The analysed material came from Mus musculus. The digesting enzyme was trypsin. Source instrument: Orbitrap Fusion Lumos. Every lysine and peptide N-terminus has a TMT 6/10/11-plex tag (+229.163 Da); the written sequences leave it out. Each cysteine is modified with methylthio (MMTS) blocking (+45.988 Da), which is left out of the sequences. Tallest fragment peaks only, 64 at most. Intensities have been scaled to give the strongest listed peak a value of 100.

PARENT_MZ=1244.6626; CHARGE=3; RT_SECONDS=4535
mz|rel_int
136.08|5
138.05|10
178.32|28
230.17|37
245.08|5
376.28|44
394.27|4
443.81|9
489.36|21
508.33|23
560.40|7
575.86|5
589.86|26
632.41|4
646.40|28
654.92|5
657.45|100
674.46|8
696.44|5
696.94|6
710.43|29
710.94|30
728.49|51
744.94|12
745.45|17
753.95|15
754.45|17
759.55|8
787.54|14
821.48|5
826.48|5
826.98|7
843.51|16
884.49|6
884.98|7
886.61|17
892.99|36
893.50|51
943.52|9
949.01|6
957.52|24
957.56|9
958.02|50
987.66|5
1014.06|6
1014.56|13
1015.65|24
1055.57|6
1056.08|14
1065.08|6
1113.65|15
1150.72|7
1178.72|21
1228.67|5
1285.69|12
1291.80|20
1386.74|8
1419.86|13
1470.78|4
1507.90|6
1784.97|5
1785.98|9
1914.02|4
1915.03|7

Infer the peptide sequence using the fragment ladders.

A precursor at m/z 1244.6626 with charge 3+ means a neutral mass of 3730.966 Da.

y series, read from the C-terminus, starting from water plus a proton (19.018):
y1 376.28: +357.26 = K(+229.16)
y2 489.36: +113.08 = L/I
y3 560.40: +71.04 = A
y4 657.45: +97.05 = P
y5 728.49: +71.04 = A
y6 843.51: +115.02 = D
y7 957.56: +114.05 = N
y(n) 1113.65: +156.09 = a gap (could be R, or G + V, in either order)
y(n) 1228.67: +115.02 = D
y(n) 1285.69: +57.02 = G
y(n) 1386.74: +101.05 = T
The gap from the last y ion to the whole peptide (MH+) is 2345.23, which corresponds to a gap, left open

b series, reading in from the N-terminus, initial value a proton (1.007):
b2 674.46: +673.45 = a gap (could be K(+229.16) + S, after taking off the terminal +229.16, in either order)
b3 787.54: +113.08 = L/I
b4 886.61: +99.07 = V
b5 1015.65: +129.04 = E
b6 1178.72: +163.07 = Y
b7 1291.80: +113.08 = L/I
b8 1419.86: +128.06 = Q
b(n) 1784.97: +365.11 = a gap, left open
b(n) 1914.02: +129.05 = E

Across the two ladders, b 1914.02 to the complement of y 1386.74: 432.22 = a gap, left open

Partial sequence: <673.45>LVEYLQ<365.11>E<432.22>TGD<156.09>NDAPALK. L = Leu or Ile.

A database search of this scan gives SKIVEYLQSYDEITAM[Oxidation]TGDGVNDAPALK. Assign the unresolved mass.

[TMT6plex]-SK[TMT6plex] weighs 673.453, for the gap of 673.45.
SYD weighs 365.122, for the gap of 365.11.
ITAM[Oxidation] weighs 432.204, for the gap of 432.22.
GV weighs 156.090, for the gap of 156.09.
The whole peptide comes to 3730.958 Da, against 3730.966 measured.

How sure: 99%
Ion assignments:
- 376.28: y1
- 489.36: y2
- 560.40: y3
- 657.45: y4
- 728.49: y5
- 843.51: y6
- 957.56: y7
- 1113.65: y9
- 1228.67: y10
- 1285.69: y11
- 1386.74: y12
- 674.46: b2
- 787.54: b3
- 394.27: b3++
- 886.61: b4
- 443.81: b4++
- 1015.65: b5
- 508.33: b5++
- 1178.72: b6
- 589.86: b6++
- 1291.80: b7
- 646.40: b7++
- 1419.86: b8
- 710.43: b8++
- 753.95: b9++
- 1784.97: b11
- 892.99: b11++
- 1914.02: b12
- 957.52: b12++
- 1014.06: b13++
- 744.94: b9-H2O++
- 884.49: b11-NH3++
- 949.01: b12-NH3++
- 1055.57: b14-H2O++
- 1056.08: b14-NH3++
- 759.55: a3
- 987.66: a5
- 1150.72: a6
- 245.08: internal-DE
- 136.08: immonium Y
- 230.17: tag ion
- 710.94: b8++ isotope
- 745.45: b9-H2O++ isotope
- 754.45: b9++ isotope
- 884.98: b11-NH3++ isotope
- 893.50: b11++ isotope
- 958.02: b12++ isotope
- 1014.56: b13++ isotope
- 1785.98: b11 isotope
- 1915.03: b12 isotope